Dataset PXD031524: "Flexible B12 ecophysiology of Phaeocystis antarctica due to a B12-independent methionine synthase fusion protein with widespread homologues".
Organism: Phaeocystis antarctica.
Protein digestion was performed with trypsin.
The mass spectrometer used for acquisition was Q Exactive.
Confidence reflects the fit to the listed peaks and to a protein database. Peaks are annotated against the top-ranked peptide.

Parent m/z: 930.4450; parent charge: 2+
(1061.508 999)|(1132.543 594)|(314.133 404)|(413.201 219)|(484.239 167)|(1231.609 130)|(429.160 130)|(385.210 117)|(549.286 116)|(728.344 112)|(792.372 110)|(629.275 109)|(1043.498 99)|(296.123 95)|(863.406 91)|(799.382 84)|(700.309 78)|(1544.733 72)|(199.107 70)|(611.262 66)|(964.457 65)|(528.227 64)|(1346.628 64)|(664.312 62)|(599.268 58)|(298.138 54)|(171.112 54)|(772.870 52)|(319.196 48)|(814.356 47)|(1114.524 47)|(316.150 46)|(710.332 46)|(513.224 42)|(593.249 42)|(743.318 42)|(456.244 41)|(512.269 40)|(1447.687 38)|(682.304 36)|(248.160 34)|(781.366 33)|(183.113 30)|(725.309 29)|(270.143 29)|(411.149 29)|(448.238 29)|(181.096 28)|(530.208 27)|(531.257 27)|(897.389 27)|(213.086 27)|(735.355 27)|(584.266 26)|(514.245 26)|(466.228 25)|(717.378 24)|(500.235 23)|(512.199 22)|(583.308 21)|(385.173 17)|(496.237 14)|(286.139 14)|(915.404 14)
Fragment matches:
m/z 248.160: y2 +TK
m/z 319.196: y3 +A
m/z 448.238: y4 +E
m/z 549.286: y5 +T
m/z 664.312: y6 +D
m/z 735.355: y7 +A
m/z 792.372: y8 +G
m/z 863.406: y9 +A
m/z 964.457: y10 +T
m/z 1061.508: y11 +P
m/z 531.257: y11^2
m/z 1132.543: y12 +A
m/z 1231.609: y13 +V
m/z 1346.628: y14 +D
m/z 1447.687: y15 +T
m/z 1544.733: y16 +P
m/z 772.870: y16^2
m/z 316.150: b3 +VTD
m/z 413.201: b4 +P
m/z 514.245: b5 +T
m/z 629.275: b6 +D
m/z 728.344: b7 +V
m/z 799.382: b8 +A
m/z 1043.498: y11-H2O
m/z 1114.524: y12-H2O
m/z 183.113: b2-H2O
m/z 298.138: b3-H2O
m/z 496.237: b5-H2O
m/z 611.262: b6-H2O
m/z 710.332: b7-H2O
m/z 781.366: b8-H2O
m/z 385.210: a4
m/z 171.112: int VA
m/z 181.096: int PT-H2O
m/z 199.107: int PT
m/z 213.086: int DP
m/z 270.143: int APT
m/z 286.139: int DVA
m/z 296.123: int TDP-H2O
m/z 314.133: int TDP
m/z 429.160: int DPTD
m/z 484.239: int PTDVA
m/z 513.224: int PTAGAD
Peptide call: VTDPTDVAPTAGADTEATK (99%)
Elemental formula: C77H126N20O33; Explained intensity: 87%; Cleavages seen: 15 of 18; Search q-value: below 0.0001; Protein match: Uncharacterized protein (PANT1444_LOCUS7070, A0A7S0HK02); Measured neutral mass: 1858.875 Da